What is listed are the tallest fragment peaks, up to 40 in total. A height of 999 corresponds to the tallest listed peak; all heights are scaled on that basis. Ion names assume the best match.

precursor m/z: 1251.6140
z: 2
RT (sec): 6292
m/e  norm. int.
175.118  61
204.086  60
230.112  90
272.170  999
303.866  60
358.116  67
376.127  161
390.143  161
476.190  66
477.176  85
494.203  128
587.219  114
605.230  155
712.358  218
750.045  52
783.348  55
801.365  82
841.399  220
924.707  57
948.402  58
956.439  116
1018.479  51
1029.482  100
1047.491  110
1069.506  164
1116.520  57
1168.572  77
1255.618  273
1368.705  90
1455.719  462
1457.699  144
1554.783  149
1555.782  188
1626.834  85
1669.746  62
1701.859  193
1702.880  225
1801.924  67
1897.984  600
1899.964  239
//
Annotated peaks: y1 +R (175.118), y2 +P (272.170), y6 (712.358), y7 +E (841.399), y8 +D (956.439), y9 +I (1069.506), y10 +V (1168.572), y11 +S (1255.618), y12 +I (1368.705), y13 +S (1455.719), y14 +V (1554.783), y15 +F (1701.859), y17 +PV (1897.984), b2 +TQ (230.112), b3 +C[Carbamidomethyl] (390.143), b4 +S (477.176), b5 +Q (605.230), b7 +PV (801.365), b8 +F (948.402), b9 +V (1047.491), b5-H2O (587.219), b7-H2O (783.348), b9-H2O (1029.482), b10-H2O (1116.520), QC[Carbamidomethyl]S-H2O internal (358.116), QC[Carbamidomethyl]S internal (376.127), y14 isotope (1555.782)
Putative peptide: TQC[Carbamidomethyl]SQPVFVSISVIDEPDLDPR
Confidence: very high
Lower-ranked matches: none close
Mods: carbamidomethylation on C3
Formula: C108H172N28O38S
Precursor error: +1.1 ppm
Backbone bonds with an ion: 16 of 21
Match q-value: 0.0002
Observed mass: 2501.213 Da
Residues the ladder does not order: T1-Q2, P6-V7, P17-D20

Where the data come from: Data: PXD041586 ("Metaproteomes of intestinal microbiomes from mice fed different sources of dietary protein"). The sample: strain: C57BL/6J; material: feces; treatment: 20% casein protein diet. The protein sample was treated with trypsin for digestion. Recorded with HCD fragmentation (instrument: Q Exactive HF).